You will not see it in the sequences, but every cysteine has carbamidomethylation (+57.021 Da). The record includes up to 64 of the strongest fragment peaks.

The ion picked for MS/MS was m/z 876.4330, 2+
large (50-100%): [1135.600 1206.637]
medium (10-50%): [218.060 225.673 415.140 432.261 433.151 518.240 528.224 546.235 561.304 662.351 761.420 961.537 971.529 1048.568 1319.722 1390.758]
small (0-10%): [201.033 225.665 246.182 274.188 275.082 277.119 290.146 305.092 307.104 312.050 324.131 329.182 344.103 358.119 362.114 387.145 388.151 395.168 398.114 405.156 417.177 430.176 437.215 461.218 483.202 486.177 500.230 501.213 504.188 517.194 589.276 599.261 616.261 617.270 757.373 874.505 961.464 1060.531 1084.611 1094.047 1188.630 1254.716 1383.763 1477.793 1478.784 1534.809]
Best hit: GCGSAIASSSLVTEWVK (0.99)
Formula: C75H122N20O26S
Calculated monoisotopic mass: 1750.8560 Da
Matched intensity: 72%
Observed mass: 1750.851 Da
Cleavage: one end was not made by the enzyme
Order not fixed by the main ion series: G1-C2, V16-K17
Ion assignments:
218.06 → b2
246.18 → y2
275.08 → b3
305.09 → internal CGS
329.18 → internal GSAI
344.10 → b4-H2O
362.11 → b4
405.16 → a5
415.14 → b5-H2O
417.18 → internal TEW
432.26 → y3
433.15 → b5
518.24 → a6
528.22 → b6-H2O
546.24 → b6
561.30 → y4
589.28 → a7
599.26 → b7-H2O
617.27 → b7
662.35 → y5
761.42 → y6
874.51 → y7
961.54 → y8
1048.57 → y9
1135.60 → y10
1188.63 → y11-H2O
1206.64 → y11
1319.72 → y12
1390.76 → y13
1477.79 → y14
1534.81 → y15

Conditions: Cleavage enzyme: trypsin. Acquisition: HCD on Orbitrap Exploris 480.